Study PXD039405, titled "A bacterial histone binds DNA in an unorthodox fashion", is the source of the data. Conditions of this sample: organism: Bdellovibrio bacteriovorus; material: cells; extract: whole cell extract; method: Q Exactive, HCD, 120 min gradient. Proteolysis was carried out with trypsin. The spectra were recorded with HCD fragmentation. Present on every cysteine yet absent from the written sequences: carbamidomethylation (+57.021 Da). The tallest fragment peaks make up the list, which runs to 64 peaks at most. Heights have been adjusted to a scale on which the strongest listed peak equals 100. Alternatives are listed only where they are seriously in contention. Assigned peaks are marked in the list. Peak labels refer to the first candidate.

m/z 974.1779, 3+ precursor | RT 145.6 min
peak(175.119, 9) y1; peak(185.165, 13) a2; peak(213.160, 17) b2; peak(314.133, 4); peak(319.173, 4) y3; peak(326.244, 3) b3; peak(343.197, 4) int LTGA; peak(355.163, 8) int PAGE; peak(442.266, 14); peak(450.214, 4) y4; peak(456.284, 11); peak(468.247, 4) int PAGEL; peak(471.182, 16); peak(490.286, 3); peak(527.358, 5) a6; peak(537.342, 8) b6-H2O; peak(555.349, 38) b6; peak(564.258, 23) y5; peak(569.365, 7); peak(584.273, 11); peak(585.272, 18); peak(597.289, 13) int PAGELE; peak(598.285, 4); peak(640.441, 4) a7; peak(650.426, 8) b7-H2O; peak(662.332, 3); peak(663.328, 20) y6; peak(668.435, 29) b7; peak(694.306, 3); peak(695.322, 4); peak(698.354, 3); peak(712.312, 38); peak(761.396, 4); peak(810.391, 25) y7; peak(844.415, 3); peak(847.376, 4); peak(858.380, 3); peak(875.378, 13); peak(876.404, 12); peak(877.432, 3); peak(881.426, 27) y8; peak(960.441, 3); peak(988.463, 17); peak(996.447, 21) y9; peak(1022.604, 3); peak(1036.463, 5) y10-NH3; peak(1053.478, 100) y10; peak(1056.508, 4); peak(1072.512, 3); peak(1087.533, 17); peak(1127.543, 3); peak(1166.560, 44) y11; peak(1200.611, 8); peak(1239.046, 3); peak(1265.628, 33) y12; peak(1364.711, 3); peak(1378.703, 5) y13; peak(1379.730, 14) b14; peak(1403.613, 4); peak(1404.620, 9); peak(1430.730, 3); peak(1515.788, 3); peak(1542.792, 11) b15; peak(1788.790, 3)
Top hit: VILTGAIPAGELEDYIVLGDAFVNMGSR
Confidence: 99%
PTMs: none; Molecular formula: C131H210N32O41S; Monoisotopic mass: 2919.5052 Da; Protein match: Glycosyltransferase (B9G79_14890, A0A1Z3NBD5); Protein's organism: Bdellovibrio bacteriovorus; Precursor neutral mass: 2919.512 Da